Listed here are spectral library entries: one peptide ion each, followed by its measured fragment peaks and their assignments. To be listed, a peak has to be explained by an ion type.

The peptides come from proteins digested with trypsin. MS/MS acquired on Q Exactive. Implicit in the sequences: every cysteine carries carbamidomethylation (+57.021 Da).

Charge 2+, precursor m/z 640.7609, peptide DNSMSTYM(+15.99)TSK
191.085 → 13 (int(SM-CO))
202.083 → 21 (a2)
212.067 → 17 (b2-H2O)
213.051 → 29 (b2-NH3)
219.080 → 14 (int(SM))
230.078 → 100 (b2)
234.145 → 21 (y2)
289.115 → 16 (a3)
299.100 → 80 (b3-H2O)
300.083 → 21 (b3-NH3)
317.110 → 62 (b3)
335.194 → 28 (y3)
418.231 → 19 (y4-CH4SO)
482.226 → 18 (y4)
581.295 → 17 (y5-CH4SO)
645.294 → 26 (y5)
682.341 → 18 (y6-CH4SO)
746.346 → 29 (y6)
769.374 → 74 (y7-CH4SO)
815.360 → 7 (y7-H2O)
833.372 → 94 (y7)
900.420 → 27 (y8-CH4SO)
964.411 → 24 (y8)
987.442 → 25 (y9-CH4SO)
1033.443 → 6 (y9-H2O)
1051.447 → 31 (y9)
Confidence: almost certain

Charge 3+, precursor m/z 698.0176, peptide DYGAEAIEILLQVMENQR
173.091 → 6 (int(AE-CO))
175.118 → 30 (y1)
199.179 → 9 (int(IL-CO))
200.139 → 6 (int(QV-CO))
201.085 → 12 (int(AE))
215.138 → 6 (int(IE-CO))
227.173 → 9 (int(IL))
228.132 → 5 (int(QV))
242.149 → 9 (int(LQ))
243.132 → 12 (int(IE))
251.101 → 100 (a2)
258.107 → 6 (int(GAE))
279.096 → 23 (b2)
314.169 → 6 (int(EAI))
329.144 → 9 (int(GAEA))
336.115 → 23 (b3)
407.153 → 11 (b4)
417.218 → 30 (y3)
546.261 → 43 (y4)
677.300 → 85 (y5)
776.367 → 58 (y6)
849.359 → 21 (b8)
887.400 → 10 (y7-NH3)
904.416 → 43 (y7)
962.438 → 10 (b9)
1017.501 → 42 (y8)
1075.532 → 10 (b10)
1372.709 → 11 (y11)
Confidence: almost certain

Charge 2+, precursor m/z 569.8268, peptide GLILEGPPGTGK
155.081 → 6 (int(GP))
159.076 → 7 (int(GT))
171.112 → 28 (b2)
187.070 → 4 (int(EG))
199.179 → 24 (int(LI-CO))
204.133 → 8 (y2)
215.138 → 10 (int(LE-CO))
227.174 → 17 (int(LI))
243.132 → 10 (int(LE))
284.195 → 61 (b3)
300.153 → 17 (int(LEG))
305.180 → 5 (y3)
362.203 → 5 (y4)
397.278 → 4 (b4)
410.202 → 7 (int(PPGTG))
413.237 → 8 (int(ILEG))
441.243 → 6 (y5-H2O)
459.252 → 21 (y5)
538.296 → 11 (y6-H2O)
556.306 → 66 (y6)
595.316 → 15 (y7-H2O)
613.327 → 100 (y7)
724.358 → 25 (y8-H2O)
742.368 → 66 (y8)
837.440 → 4 (y9-H2O)
855.452 → 57 (y9)
968.539 → 7 (y10)
Confidence: almost certain

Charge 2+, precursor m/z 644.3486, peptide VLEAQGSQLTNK
173.092 → 3 (int(EA-CO))
183.077 → 8 (int(EA-H2O))
185.165 → 100 (a2)
200.104 → 4 (int(AQ))
201.087 → 4 (int(EA))
213.160 → 70 (b2)
215.139 → 9 (int(LT))
216.097 → 3 (int(SQ))
243.133 → 20 (int(LE))
244.132 → 3 (y2-NH3)
255.109 → 3 (int(QGS-H2O))
261.156 → 17 (y2)
273.120 → 4 (int(QGS))
311.135 → 12 (int(EAQ-H2O))
314.171 → 4 (int(LEA))
329.148 → 3 (int(EAQ))
342.202 → 17 (b3)
362.204 → 31 (y3)
386.206 → 3 (int(GSQL))
413.243 → 3 (b4)
475.290 → 10 (y4)
586.323 → 4 (y5-NH3)
603.352 → 3 (y5)
690.375 → 10 (y6)
747.404 → 50 (y7)
858.433 → 21 (y8-NH3)
875.459 → 22 (y8)
946.497 → 43 (y9)
1057.534 → 5 (y10-H2O)
1075.539 → 49 (y10)
Confidence: almost certain